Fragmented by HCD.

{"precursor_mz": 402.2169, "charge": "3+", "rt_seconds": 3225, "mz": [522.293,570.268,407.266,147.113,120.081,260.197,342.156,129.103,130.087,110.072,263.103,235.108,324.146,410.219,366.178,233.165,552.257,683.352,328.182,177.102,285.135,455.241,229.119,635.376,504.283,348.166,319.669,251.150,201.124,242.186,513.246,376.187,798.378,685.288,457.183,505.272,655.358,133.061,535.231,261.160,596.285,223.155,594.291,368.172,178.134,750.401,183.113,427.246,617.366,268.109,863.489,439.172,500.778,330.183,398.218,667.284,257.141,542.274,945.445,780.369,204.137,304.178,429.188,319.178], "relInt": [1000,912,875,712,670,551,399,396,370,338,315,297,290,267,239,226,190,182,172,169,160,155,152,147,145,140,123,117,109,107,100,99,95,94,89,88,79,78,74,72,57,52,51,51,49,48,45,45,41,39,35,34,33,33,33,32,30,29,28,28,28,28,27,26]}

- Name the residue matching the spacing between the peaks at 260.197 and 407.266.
  That is a gap of 147.069, so it matches phenylalanine (F) (residue mass 147.068).

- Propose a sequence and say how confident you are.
  GFHLDLDFLK
Confidence: secure, 99%

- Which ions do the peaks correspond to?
  110.07 -> Imm-H; 120.08 -> Imm-F; 129.10 -> y(1)-18; 130.09 -> y(1)-17; 147.11 -> y(1); 177.10 -> a(2); 201.12 -> internal LD-28; 204.14 -> y(3)^2; 223.16 -> internal HL-28; 229.12 -> internal LD; 233.17 -> internal FL-28; 235.11 -> internal DF-28; 242.19 -> y(2)-18; 251.15 -> internal HL; 257.14 -> internal FH-28; 260.20 -> y(2); 261.16 -> internal FL; 263.10 -> internal DF; 285.14 -> internal FH; 324.15 -> b(3)-18; 342.16 -> b(3); 366.18 -> internal HLD; 376.19 -> internal LDF; 398.22 -> internal FHL; 407.27 -> y(3); 427.25 -> a(4); 455.24 -> b(4); 500.78 -> y(8)^2; 504.28 -> y(4)-18; 513.25 -> internal FHLD; 522.29 -> y(4); 542.27 -> a(5); 552.26 -> b(5)-18; 570.27 -> b(5); 617.37 -> y(5)-18; 635.38 -> y(5); 655.36 -> a(6); 683.35 -> b(6); 750.40 -> y(6); 780.37 -> b(7)-18; 798.38 -> b(7); 863.49 -> y(7); 945.45 -> b(8)

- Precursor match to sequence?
  Computed m/z 402.2169, giving +0.1 ppm error.

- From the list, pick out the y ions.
  y1, y2, y3, y4, y5, y6, y7 and y8.

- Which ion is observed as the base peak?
  m/z 522.293 is assigned as y(4), that is, the last 4 residues (DFLK), charge 1+.